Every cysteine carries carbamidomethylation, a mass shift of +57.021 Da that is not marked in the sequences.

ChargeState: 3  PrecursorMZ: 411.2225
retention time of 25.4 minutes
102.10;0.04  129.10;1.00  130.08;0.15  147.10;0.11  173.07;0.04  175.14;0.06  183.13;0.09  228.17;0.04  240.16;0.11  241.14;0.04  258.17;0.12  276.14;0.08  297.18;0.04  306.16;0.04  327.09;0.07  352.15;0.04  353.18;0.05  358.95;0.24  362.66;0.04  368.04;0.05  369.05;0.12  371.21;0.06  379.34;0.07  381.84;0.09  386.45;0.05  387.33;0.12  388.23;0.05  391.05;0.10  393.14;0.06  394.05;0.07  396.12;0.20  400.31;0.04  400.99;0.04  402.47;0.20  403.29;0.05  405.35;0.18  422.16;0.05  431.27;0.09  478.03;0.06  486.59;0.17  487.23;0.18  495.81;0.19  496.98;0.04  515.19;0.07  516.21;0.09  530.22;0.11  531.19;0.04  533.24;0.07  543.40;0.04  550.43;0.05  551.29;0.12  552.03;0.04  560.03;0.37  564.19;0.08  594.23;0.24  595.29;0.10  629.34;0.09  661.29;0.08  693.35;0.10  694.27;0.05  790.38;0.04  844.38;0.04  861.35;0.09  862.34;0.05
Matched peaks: 147.10 y1 +K, 629.34 y6, 560.03 y11++, 387.33 b4, 844.38 b8, 543.40 b11++ +PSG, 129.10 y1-H2O, 371.21 y4-NH3, 183.13 b2-H2O, 369.05 b4-H2O, 173.07 a2, 358.95 y7++ or b7++, 516.21 y5 or b5, 405.35 prec-H2O+++
Candidate sequences:
1. ISVSESLQPSGK: 0.95
Mods: none
Elemental formula: C52H90N14O20
Bonds covered: 5 of 11
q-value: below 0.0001
Protein: Histone-lysine N-methyltransferase, H3 lysine-36 specific (Nsd1, O88491)
Species: Mus musculus
Precursor neutral mass: 1230.646 Da

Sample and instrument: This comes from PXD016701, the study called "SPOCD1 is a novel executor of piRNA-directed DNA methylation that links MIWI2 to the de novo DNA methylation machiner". In terms of species, the sample is from Mus musculus. Sample conditions: material: foetal testis; time: embryonic day 16.5; genotype: Spocd1 HA-tagged (Spocd1HA/+); treatment: benzonase; extract: anti-HA immunoprecipitation. The peptides result from digestion with trypsin. Which instrument and fragmentation? Orbitrap Fusion Lumos and HCD. Expect fragment mass errors of up to 0.5 m/z.